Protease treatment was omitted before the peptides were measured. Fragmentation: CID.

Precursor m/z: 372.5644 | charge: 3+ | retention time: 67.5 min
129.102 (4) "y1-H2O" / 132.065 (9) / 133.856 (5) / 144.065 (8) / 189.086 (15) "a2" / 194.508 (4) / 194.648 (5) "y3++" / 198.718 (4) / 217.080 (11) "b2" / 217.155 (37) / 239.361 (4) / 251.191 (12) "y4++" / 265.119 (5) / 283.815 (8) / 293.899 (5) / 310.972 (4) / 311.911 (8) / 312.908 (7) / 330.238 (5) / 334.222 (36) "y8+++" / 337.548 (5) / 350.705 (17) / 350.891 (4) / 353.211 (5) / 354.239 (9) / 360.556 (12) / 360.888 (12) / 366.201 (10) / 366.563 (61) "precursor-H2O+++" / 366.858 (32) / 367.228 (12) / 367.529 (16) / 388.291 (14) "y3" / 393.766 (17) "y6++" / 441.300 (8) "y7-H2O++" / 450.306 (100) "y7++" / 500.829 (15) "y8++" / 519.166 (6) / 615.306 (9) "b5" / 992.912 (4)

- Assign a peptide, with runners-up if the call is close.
  * DTLREILKK (very high, 99%)